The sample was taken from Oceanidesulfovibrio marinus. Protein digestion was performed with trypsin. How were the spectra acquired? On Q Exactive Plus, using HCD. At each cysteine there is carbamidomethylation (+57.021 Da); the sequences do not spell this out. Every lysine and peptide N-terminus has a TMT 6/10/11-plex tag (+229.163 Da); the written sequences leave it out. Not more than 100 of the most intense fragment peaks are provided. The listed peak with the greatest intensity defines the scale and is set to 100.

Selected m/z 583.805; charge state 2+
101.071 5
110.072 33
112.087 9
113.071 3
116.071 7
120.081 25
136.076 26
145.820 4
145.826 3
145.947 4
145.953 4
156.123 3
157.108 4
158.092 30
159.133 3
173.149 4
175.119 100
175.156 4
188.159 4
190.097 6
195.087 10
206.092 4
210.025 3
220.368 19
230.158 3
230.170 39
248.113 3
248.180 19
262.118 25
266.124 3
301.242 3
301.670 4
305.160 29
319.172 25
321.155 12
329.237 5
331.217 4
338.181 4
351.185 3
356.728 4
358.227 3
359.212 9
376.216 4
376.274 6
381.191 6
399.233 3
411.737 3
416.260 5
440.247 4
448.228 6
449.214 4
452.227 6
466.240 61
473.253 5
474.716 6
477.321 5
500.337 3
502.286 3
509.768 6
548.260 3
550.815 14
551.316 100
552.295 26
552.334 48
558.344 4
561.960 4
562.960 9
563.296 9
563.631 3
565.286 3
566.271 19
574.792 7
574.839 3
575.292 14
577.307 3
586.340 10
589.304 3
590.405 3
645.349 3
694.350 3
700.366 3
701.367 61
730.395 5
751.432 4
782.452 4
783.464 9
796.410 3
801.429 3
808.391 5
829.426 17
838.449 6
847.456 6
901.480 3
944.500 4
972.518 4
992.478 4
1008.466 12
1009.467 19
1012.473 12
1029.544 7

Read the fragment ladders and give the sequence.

The 2+ precursor at m/z 583.805 corresponds to a neutral mass of 1165.595 Da.

y fragments, read from the C-terminus, starting with one water and one proton (19.018):
y1 175.119: +156.101 = R
y2 338.181: +163.062 = Y
y3 466.240: +128.059 = Q
y5 694.350: +228.110 = a gap that could be D + L/I, or E + V, or M + P
y6 808.391: +114.041 = N
Gap between the last y ion and the whole peptide (MH+): 358.21 = E with the terminal +229.16

From a start of one proton (1.007), the b ions read from the N-terminal end:
b1 359.212: +358.205 = E with the terminal +229.16
b2 473.253: +114.041 = N
b3 586.340: +113.087 = L/I
b4 701.367: +115.027 = D
b5 829.426: +128.059 = Q
b6 992.478: +163.052 = Y
(MH+ - H2O) less the final b ion: 156.11 = R

ENLDQYR is the matched peptide, and its calculated mass is 1165.593 Da. These steps cannot tell L from I.

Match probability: 99%
Labelled peaks: 101.071 (immonium Q) | 112.087 (immonium R-NH3) | 136.076 (immonium Y) | 157.108 (y1-H2O) | 158.092 (y1-NH3) | 175.119 (y1) | 230.170 (whole tag) | 321.155 (y2-NH3) | 331.217 (a1) | 338.181 (y2) | 359.212 (b1) | 448.228 (y3-H2O) | 449.214 (y3-NH3) | 466.240 (y3) | 473.253 (b2) | 558.344 (a3) | 574.792 (p-H2O++) | 575.292 (p-NH3++) | 586.340 (b3) | 694.350 (y5) | 701.367 (b4) | 801.429 (a5) | 808.391 (y6) | 829.426 (b5) | 992.478 (b6)